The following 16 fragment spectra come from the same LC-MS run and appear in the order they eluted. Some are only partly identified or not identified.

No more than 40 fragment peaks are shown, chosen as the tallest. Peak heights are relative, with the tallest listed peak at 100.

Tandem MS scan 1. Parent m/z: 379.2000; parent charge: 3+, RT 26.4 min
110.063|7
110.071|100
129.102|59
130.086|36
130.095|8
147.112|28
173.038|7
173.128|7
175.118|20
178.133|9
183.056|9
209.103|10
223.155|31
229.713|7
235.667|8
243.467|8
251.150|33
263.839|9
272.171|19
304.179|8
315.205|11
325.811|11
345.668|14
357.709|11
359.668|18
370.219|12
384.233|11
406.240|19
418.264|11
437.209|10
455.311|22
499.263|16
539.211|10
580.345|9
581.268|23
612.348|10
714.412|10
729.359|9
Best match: HLADSGHATVK
Estimated probability: 99%
Other possibilities: none close
Calculated mass: 1134.5782 Da
Fragment matches:
  110.071 Imm-H
  129.102 y1-H2O
  130.086 y1-NH3
  147.112 y1
  209.103 int(HA)
  223.155 a2
  251.150 b2
  304.179 b3-H2O
  359.668 b7(2+)
  418.264 y4
  437.209 b4
  581.268 b6
  612.348 y6

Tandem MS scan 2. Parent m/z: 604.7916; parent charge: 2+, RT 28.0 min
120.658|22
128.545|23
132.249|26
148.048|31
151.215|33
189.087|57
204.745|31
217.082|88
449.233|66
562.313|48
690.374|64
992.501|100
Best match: SESSQQLTNSK
Estimated probability: 90%
Other possibilities: none close
Calculated mass: 1207.5681 Da
Fragment matches:
  189.087 a2
  217.082 b2
  449.233 y4
  562.313 y5
  690.374 y6
  992.501 y9

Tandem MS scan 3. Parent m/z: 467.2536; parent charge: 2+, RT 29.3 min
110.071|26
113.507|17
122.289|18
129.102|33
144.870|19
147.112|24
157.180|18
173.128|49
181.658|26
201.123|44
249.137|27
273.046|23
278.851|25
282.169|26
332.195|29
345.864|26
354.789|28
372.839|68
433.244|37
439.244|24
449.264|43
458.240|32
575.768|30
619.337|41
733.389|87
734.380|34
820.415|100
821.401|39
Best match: ISNSVTANK
Estimated probability: 99%
Other possibilities: none close
Calculated mass: 932.4927 Da
Fragment matches:
  129.102 y1-H2O
  147.112 y1
  173.128 a2
  201.123 b2
  332.195 y3
  433.244 y4
  458.240 precursor-H2O(2+)
  619.337 y6
  733.389 y7
  820.415 y8

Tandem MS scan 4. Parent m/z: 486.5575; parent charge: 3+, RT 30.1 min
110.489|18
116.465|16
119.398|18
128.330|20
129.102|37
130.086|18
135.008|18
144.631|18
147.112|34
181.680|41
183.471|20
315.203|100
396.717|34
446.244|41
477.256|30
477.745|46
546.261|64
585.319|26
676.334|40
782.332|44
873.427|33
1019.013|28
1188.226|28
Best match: KHEEEETEMPAK
Estimated probability: 90%
Other possibilities: none close
Calculated mass: 1456.6504 Da
Fragment matches:
  129.102 y1-H2O
  130.086 y1-NH3
  147.112 y1
  315.203 y3
  446.244 y4
  676.334 y6
  782.332 b6

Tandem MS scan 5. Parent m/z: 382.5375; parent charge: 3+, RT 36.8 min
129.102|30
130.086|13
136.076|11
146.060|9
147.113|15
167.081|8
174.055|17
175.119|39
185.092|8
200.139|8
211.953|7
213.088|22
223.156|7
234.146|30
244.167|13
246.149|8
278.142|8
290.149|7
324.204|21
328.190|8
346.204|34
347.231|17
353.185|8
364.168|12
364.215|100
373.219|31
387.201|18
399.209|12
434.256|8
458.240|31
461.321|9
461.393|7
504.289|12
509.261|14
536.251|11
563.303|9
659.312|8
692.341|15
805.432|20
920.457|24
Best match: KPDLEEMKR
Estimated probability: 99%
Other possibilities: none close
Calculated mass: 1144.5910 Da
Fragment matches:
  175.119 y1
  434.256 y3
  509.261 y8(2+)
  563.303 y4
  692.341 y5
  805.432 y6
  920.457 y7

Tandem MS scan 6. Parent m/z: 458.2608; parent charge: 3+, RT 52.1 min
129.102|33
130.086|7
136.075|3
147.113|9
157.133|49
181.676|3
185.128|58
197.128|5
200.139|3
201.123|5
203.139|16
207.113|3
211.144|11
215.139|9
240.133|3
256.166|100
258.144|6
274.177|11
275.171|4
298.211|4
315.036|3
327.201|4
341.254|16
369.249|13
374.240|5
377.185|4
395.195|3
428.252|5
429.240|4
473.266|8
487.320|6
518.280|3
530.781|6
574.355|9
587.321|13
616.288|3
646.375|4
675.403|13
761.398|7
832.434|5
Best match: AKLDLADKELEK
Estimated probability: 99%
Other possibilities: none close
Calculated mass: 1371.7609 Da
Fragment matches:
  129.102 y1-H2O
  130.086 y1-NH3
  147.113 y1
  200.139 b2
  258.144 y2-H2O
  428.252 b4
  473.266 y8(2+)
  518.280 y4
  530.781 y9(2+)
  587.321 y10(2+)
  646.375 y5
  761.398 y6
  832.434 y7

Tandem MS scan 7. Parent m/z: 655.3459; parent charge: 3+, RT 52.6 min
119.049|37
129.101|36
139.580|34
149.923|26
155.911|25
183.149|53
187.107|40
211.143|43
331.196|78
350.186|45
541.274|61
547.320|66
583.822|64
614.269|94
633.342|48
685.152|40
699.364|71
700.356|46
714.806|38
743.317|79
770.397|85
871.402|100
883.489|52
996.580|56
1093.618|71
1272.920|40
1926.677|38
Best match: MRNPDEKPLIAPEAAPSK
Estimated probability: 90%
Other possibilities: none close
Calculated mass: 1963.0197 Da
Fragment matches:
  129.101 y1-H2O
  183.149 int(PL-CO)
  211.143 int(PL)
  331.196 y3
  350.186 y7(2+)
  541.274 b9(2+)
  547.320 y11(2+)
  614.269 b5
  633.342 b11(2+)
  699.364 y7
  743.317 b6
  770.397 y8
  871.402 b7
  883.489 y9
  996.580 y10
  1093.618 y11

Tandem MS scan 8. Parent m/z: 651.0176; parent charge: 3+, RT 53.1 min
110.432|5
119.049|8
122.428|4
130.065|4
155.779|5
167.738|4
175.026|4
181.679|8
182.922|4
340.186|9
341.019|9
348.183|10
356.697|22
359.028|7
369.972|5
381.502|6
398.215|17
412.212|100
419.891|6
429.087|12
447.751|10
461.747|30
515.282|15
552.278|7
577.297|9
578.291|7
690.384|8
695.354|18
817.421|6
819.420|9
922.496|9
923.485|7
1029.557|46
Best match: RVGGSTHQVPIEIGSTQGK
Estimated probability: 90%
Other possibilities: none close
Calculated mass: 1950.0283 Da
Fragment matches:
  340.186 int(PIE)
  348.183 b7(2+)
  412.212 b8(2+)
  461.747 b9(2+)
  515.282 y10(2+)
  577.297 y6
  690.384 y7
  695.354 b7
  819.420 y8
  1029.557 y10

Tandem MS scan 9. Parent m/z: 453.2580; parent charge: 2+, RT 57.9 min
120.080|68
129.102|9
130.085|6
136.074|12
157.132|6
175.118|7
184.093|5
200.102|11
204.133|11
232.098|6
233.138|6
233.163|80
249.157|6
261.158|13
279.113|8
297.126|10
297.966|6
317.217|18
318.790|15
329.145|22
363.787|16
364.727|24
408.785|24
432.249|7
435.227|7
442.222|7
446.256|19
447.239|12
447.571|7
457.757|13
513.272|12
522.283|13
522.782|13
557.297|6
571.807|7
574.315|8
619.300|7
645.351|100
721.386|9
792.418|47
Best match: LFAQELGK
Estimated probability: 99%
Other possibilities: none close
Calculated mass: 904.5018 Da
Fragment matches:
  120.080 Imm-F
  129.102 y1-H2O
  130.085 y1-NH3
  200.102 int(AQ)
  204.133 y2
  233.163 a2
  261.158 b2
  317.217 y3
  329.145 int(AQE)
  446.256 y4
  574.315 y5
  645.351 y6
  792.418 y7

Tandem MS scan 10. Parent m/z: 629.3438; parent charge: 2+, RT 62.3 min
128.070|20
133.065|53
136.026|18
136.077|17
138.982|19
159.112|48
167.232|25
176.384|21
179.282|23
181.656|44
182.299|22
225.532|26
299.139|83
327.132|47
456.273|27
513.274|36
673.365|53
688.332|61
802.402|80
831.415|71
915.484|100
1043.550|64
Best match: LTQLEQELQR
Estimated probability: 45%
Other possibilities: LTQLEQEIQR (prob. 45%)
I/L variants: identical fragment masses.
Fragment matches for the first candidate:
  456.273 b4
  513.274 y8-H2O(2+)
  673.365 y5
  802.402 y6
  915.484 y7
  1043.550 y8

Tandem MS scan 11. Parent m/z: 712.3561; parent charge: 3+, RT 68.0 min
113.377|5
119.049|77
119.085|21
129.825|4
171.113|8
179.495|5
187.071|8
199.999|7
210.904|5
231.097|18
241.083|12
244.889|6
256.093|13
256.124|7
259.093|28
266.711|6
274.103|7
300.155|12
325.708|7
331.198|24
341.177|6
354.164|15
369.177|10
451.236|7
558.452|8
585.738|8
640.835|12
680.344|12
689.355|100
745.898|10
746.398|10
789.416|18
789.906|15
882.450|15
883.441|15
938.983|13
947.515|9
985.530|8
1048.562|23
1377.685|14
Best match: EELGESLPTMTTTTNAKPSK
Estimated probability: 90%
Other possibilities: none close
Calculated mass: 2134.0464 Da
Fragment matches:
  171.113 int(LG)
  187.071 int(GE)
  231.097 a2
  241.083 b2-H2O
  256.093 int(GES-H2O)
  259.093 b2
  274.103 int(GES)
  300.155 int(ELG)
  331.198 y3
  354.164 b3-H2O
  640.835 y12(2+)
  680.344 y13-H2O(2+)
  689.355 y13(2+)
  745.898 y14(2+)
  746.398 y14(2+) iso1
  789.416 y15(2+)
  882.450 y17(2+)
  938.983 y18(2+)
  947.515 y9
  1048.562 y10

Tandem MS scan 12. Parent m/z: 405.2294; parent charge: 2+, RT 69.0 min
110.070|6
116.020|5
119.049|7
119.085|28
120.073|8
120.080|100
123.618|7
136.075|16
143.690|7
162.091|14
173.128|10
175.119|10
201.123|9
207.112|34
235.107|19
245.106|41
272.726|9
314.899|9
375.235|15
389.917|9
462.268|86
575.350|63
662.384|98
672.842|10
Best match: FSISLSR
Estimated probability: 95%
Other possibilities: none close
Calculated mass: 808.4443 Da
Fragment matches:
  120.080 Imm-F
  173.128 int(SI-CO)
  175.119 y1
  201.123 int(SI)
  207.112 a2
  235.107 b2
  375.235 y3
  462.268 y4
  575.350 y5
  662.384 y6

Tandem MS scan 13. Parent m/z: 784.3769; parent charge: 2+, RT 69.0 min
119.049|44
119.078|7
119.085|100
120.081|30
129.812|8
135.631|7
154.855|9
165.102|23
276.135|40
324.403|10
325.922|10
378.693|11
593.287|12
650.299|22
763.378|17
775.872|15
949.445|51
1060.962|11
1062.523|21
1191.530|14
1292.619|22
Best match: FQTEIGELGTEESK
Estimated probability: 90%
Other possibilities: none close
Calculated mass: 1566.7413 Da
Fragment matches:
  120.081 Imm-F
  276.135 b2
  593.287 y5
  650.299 y6
  763.378 y7
  775.872 precursor-NH3(2+)
  949.445 y9
  1062.523 y10
  1292.619 y12

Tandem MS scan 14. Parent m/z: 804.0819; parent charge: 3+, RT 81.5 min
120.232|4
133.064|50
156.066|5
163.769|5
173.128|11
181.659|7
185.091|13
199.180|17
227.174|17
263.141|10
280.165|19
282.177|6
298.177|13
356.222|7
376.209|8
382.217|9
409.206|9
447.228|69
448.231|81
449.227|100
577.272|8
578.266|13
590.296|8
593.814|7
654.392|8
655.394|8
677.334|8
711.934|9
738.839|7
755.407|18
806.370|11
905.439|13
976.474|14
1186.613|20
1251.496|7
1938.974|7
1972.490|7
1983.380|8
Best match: AGQKQELPVSGEPLAVESPMTNK
Estimated probability: 90%
Other possibilities: none close
Calculated mass: 2409.2210 Da
Fragment matches:
  590.296 y5
  593.814 y11(2+)
  677.334 y6
  755.407 b7
  806.370 y7
  905.439 y8
  976.474 y9
  1186.613 y11

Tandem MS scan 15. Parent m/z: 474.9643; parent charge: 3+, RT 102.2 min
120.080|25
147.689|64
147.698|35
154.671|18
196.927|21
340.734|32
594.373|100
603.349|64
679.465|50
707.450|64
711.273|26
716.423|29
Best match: LRLPNILTGLQGK
Estimated probability: 90%
Other possibilities: none close
Calculated mass: 1421.8718 Da
Fragment matches:
  594.373 b5
  603.349 y6
  679.465 a6
  707.450 b6
  716.423 y7

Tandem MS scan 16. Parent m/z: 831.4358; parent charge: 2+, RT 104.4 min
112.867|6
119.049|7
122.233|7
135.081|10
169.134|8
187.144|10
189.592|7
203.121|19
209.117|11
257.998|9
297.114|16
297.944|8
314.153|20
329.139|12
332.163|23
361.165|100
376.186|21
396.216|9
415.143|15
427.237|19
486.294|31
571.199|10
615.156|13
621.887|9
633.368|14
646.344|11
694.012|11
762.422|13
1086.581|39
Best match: MVTLMPVQEFPIEK
Estimated probability: 90%
Other possibilities: none close
Calculated mass: 1660.8568 Da | Taxon: Arabidopsis thaliana
Fragment matches:
  203.121 a2
  314.153 b3-H2O
  332.163 b3
  427.237 b4-H2O
  486.294 y4
  633.368 y5
  1086.581 y9

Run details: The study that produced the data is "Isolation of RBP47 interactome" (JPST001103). Source species: Arabidopsis thaliana. Conditions of this sample: material: leaf; extract: anti-GFP immunoprecipitate, on-bead tryptic digest. Digestion of the proteins employed trypsin. Measurements were performed with LTQ Orbitrap as the instrument.